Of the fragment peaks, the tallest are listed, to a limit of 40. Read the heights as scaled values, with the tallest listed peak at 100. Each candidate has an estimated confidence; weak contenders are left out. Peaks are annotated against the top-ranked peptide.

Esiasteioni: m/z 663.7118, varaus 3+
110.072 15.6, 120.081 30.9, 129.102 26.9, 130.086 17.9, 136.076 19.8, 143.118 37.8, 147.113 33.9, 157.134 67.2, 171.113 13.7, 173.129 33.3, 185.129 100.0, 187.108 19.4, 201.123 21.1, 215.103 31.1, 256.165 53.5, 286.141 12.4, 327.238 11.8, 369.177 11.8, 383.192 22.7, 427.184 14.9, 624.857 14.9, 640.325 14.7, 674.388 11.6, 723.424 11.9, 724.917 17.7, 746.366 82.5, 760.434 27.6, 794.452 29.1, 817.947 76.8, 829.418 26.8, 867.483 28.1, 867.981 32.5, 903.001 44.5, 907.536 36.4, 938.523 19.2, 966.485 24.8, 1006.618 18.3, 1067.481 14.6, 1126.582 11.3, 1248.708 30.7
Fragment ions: 129.102 is y1-H2O; 130.086 is y1-NH3; 136.076 is imm. Y; 143.118 is internal AV-CO; 147.113 is y1; 157.134 is a2; 171.113 is internal AV; 173.129 is internal TV-CO; 185.129 is b2; 187.108 is internal VD-CO; 201.123 is internal TV; 215.103 is internal VD; 256.165 is b3; 286.141 is internal AVD; 624.857 is y11++; 674.388 is y12++; 724.917 is y13++; 760.434 is y14++; 794.452 is y7; 817.947 is y15++; 867.483 is y16++; 867.981 is y16++ isotope; 903.001 is y17++; 907.536 is y8; 938.523 is y18++; 966.485 is b10-NH3; 1248.708 is y11
Proposed peptide: LAAVDATVNQVLASRYGIK
Match confidence: firm, 99%
Chemical formula: C88H149N25O27
Theoretical neutral mass: 1988.1055 Da
Bond coverage: 11 of 18
Protein match: Protein disulfide-isomerase A6 (Pdia6, Q922R8)
Residues: 217-235
Protein's organism: Mus musculus
Observed mass: 1988.114 Da

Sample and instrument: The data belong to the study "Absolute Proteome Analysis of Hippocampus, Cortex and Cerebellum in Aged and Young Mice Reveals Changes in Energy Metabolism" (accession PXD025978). The sample comes from Mus musculus. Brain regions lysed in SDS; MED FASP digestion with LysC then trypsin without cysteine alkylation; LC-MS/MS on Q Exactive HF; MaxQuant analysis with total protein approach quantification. Recorded for this sample: strain: C57BL/10J; extract: SDS lysate, MED FASP LysC and trypsin digest. Protease for the digest: trypsin. Fragmentation was carried out by HCD, with Q Exactive HF as the instrument.